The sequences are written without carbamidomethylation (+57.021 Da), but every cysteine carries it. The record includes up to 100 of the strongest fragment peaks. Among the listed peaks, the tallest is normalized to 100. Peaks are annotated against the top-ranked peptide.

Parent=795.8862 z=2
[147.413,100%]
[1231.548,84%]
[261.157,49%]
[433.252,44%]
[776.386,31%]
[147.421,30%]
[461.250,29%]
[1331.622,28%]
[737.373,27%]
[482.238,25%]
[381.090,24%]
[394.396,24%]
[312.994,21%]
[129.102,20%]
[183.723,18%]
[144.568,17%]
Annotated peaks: 129.102 -> y1-H2O | 261.157 -> y2 | 433.252 -> a4 | 461.250 -> b4 | 737.373 -> b6 | 1231.548 -> b10
Best hit: (pyro)-QVLHFEHDQNVNK, very likely, 90%
Modifications: cyclisation to pyroglutamate on the N-terminus
Formula: C70H103N21O22
Calculated mass: 1589.7587 Da
Error: -0.5 ppm
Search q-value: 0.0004
Protein match: Adenylyltransferase and sulfurtransferase MOCS3 isoform X1 (LOC113508935, A0A7E5X5B7)
Position in protein: 131-143

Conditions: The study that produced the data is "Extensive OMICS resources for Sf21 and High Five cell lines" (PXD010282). Organisms in this study: Spodoptera frugiperda and Trichoplusia ni. Sample details: strain: High Five; material: cells; extract: tryptic peptides, high pH reversed-phase prefractionated; method: MaxQuant Andromeda peak list, HCD FTMS. The peptides come from proteins digested with trypsin. Fragment m/z values are singly charged equivalents where a charge could be assigned, and as recorded otherwise.